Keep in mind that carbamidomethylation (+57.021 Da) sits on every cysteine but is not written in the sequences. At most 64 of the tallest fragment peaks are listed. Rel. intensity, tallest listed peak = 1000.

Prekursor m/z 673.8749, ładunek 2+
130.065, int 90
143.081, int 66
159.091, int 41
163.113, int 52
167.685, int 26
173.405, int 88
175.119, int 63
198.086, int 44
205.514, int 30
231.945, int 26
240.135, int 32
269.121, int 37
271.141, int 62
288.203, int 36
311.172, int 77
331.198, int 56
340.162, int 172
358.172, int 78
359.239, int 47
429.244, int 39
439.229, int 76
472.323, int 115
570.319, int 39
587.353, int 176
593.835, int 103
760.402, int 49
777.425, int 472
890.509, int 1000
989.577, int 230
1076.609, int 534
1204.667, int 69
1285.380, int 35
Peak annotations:
143.08: b2
159.09: imm. W
175.12: y1
271.14: b3
288.20: y2
340.16: b4-H2O
358.17: b4
359.24: y3
439.23: b5-H2O
472.32: y4
570.32: b6
587.35: y5
593.84: y10-H2O++
760.40: b7
777.43: y6
890.51: y7
989.58: y8
1076.61: y9
1204.67: y10
Assignment: AAQSVLW(+3.99)DLALR - highly likely
Calculated mass: 1345.7354 Da | Precursor mass error: -0.1 ppm | Bonds covered: 10 of 11 | From protein: Trigger factor (tig, A0A0D8FY46) | Protein positions: 352-363 | Taxon: Ferrimicrobium acidiphilum | Measured neutral mass: 1345.735 Da | Order taken from the database: none

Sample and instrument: Sample: Ferrimicrobium acidiphilum DSM 19497. Conditions of this sample: strain: DSM 19497; material: cells. Enzymatic digestion was performed using trypsin. Tandem mass spectra were obtained on Orbitrap Fusion by means of HCD fragmentation.